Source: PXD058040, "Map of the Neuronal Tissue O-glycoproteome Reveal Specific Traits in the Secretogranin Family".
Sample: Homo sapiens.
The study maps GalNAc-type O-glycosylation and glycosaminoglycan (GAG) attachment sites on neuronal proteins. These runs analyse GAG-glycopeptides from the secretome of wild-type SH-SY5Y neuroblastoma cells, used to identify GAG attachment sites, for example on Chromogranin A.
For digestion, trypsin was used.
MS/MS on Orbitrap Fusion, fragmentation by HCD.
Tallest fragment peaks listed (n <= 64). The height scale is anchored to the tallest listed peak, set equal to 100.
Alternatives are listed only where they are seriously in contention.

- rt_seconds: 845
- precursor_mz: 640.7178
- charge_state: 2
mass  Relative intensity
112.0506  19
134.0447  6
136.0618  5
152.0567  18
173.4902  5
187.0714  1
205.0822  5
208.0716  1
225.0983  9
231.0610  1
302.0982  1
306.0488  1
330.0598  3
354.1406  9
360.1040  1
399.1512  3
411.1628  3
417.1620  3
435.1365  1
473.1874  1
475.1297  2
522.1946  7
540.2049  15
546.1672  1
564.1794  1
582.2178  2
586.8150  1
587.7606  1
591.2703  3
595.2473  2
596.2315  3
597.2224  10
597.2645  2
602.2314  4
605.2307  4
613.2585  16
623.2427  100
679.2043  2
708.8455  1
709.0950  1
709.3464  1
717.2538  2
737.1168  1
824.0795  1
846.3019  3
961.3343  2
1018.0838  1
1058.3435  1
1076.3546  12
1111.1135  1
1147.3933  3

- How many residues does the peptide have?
  Residue count: 11.

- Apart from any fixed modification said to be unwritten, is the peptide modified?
  No modification to report.

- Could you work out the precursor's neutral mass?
  (m/z − 1.00728) × 2 = 1279.421 Da.

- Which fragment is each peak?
  134.0447 is y_1, 187.0714 is y_2-H2O, 205.0822 is y_2, 302.0982 is y_3-H2O, 435.1365 is y_4, 473.1874 is b_4, 546.1672 is y_5-H2O, 564.1794 is y_5, 602.2314 is b_5, 679.2043 is y_6, 717.2538 is b_6, 846.3019 is b_7, 961.3343 is b_8, 1058.3435 is b_9-H2O, 1076.3546 is b_9, 1147.3933 is b_10

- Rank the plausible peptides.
  LDEDEDEDDAD (near certain, 99%)

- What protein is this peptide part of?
  Zinc finger Ran-binding domain-containing protein 2 (ZRANB2, O95218), residues 169 to 179.

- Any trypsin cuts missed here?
  It has none.